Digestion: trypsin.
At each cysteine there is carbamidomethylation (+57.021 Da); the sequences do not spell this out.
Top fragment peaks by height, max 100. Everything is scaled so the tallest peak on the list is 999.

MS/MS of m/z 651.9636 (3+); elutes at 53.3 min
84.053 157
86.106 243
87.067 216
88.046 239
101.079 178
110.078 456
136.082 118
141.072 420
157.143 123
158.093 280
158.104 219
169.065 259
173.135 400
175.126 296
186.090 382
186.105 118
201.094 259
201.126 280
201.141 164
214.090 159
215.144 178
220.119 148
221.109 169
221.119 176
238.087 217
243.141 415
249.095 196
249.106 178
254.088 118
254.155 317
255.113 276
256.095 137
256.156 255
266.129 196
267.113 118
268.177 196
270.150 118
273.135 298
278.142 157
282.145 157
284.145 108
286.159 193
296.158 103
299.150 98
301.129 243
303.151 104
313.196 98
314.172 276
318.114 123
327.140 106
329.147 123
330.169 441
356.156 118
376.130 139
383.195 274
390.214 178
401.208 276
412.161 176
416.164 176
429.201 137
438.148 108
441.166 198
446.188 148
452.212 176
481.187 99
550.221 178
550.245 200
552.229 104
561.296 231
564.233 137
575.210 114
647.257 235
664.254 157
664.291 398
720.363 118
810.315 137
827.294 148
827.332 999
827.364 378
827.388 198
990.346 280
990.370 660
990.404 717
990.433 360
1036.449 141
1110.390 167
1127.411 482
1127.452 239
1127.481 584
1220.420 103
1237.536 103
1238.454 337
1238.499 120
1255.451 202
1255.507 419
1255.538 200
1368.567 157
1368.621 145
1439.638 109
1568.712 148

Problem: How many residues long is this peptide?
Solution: A total of 16 residues.

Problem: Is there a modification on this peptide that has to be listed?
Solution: No.

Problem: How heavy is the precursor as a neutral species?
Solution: First m/z − 1.00728, then × 3: 1952.869 Da.

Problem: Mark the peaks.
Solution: 158.09 a_2, 169.07 b_2-NH3, 175.13 y_1, 186.09 b_2, 255.11 b_3-H2O, 256.10 b_3-NH3, 267.11 y_4-NH3^2, 286.16 y_2-NH3, 296.16 internal-LEA-H2O, 314.17 internal-LEA, 330.17 internal-SLE, 376.13 internal-CSQ, 390.21 y_3, 401.21 internal-ASLE, 438.15 internal-YNC, 550.25 y_4, 564.23 y_8^2, 647.26 y_5-NH3, 664.29 y_5, 810.32 y_6-NH3, 827.33 y_6, 990.40 y_7, 1127.48 y_8, 1237.54 y_9-H2O, 1238.50 y_9-NH3, 1255.54 y_9, 1368.62 y_10, 1439.64 y_11, 1568.71 y_12

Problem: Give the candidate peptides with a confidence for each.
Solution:
* NASLEAIQHYYNCSQR: 99%

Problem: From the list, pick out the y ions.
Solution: y1, y3, y4, y5, y6, y7, y8, y9, y10, y11 and y12.

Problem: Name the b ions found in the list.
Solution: b2.

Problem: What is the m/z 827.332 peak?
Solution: At m/z 827.332: y_6, corresponding to the last 6 residues (YNCSQR), charge 1+.